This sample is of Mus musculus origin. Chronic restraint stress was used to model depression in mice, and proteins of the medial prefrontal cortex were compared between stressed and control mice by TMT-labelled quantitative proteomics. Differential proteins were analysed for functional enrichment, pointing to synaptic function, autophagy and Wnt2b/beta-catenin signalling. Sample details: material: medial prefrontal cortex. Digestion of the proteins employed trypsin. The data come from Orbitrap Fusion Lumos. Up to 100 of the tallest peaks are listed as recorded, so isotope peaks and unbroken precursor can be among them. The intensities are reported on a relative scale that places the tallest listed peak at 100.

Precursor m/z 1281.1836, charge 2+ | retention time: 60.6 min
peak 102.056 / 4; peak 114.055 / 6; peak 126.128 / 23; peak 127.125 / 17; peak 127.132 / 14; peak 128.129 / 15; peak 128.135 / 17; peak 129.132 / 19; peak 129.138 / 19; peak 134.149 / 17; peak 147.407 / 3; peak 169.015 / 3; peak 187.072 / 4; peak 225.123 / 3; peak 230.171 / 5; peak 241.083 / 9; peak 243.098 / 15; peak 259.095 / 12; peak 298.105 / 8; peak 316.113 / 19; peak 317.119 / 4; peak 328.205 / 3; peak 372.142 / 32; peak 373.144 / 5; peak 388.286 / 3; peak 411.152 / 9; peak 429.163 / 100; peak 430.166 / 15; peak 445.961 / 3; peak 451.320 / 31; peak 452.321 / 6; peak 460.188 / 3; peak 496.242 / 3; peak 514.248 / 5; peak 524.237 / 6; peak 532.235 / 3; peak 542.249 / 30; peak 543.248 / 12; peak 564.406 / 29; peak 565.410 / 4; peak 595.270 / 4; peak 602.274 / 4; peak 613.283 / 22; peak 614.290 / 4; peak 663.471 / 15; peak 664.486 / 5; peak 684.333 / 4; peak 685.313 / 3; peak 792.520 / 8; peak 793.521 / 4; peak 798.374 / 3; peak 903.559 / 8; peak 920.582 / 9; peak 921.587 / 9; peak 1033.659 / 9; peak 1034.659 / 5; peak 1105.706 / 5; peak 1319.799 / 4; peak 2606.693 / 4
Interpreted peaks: 102.056 [imm E] | 114.055 [b1] | 126.128 [tag reporter] | 127.125 [tag reporter] | 127.132 [tag reporter] | 128.129 [tag reporter] | 128.135 [tag reporter] | 129.132 [tag reporter] | 129.138 [tag reporter] | 134.149 [tag reporter] | 187.072 [EG internal] | 241.083 [EE-H2O internal] | 243.098 [b2] | 259.095 [EE internal] | 298.105 [EEG-H2O internal] | 316.113 [EEG internal] | 317.119 [EEG internal isotope] | 372.142 [b3] | 373.144 [b3 isotope] | 411.152 [b4-H2O] | 429.163 [b4] | 430.166 [b4 isotope] | 451.320 [y1] | 452.321 [y1 isotope] | 460.188 [MDVN internal] | 524.237 [b5-H2O] | 542.249 [b5] | 543.248 [b5 isotope] | 564.406 [y2] | 565.410 [y2 isotope] | 595.270 [b6-H2O] | 613.283 [b6] | 614.290 [b6 isotope] | 663.471 [y3] | 684.333 [b7] | 792.520 [y4] | 793.521 [y4 isotope] | 798.374 [b9] | 903.559 [y5-NH3] | 920.582 [y5] | 921.587 [y5 isotope] | 1033.659 [y6] | 1034.659 [y6 isotope] | 1319.799 [y9]
What it could be:
1) [Acetyl]-AEEGIAAGGVMDVNTALQEVLK[TMTpro] (very strong, 99%)
Modifications: acetylation on the N-terminus and a TMTpro tag on K22
Molecular formula: C104[13C]7H186N26[15N]2O38S
Calculated monoisotopic mass: 2560.3379 Da
Precursor mass error: +5.8 ppm
Backbone bonds with an ion: 15 of 21
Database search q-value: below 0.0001
From protein: Small ribosomal subunit protein eS12 (Rps12, P63323)
Residues: 2-23
Protein's organism: Mus musculus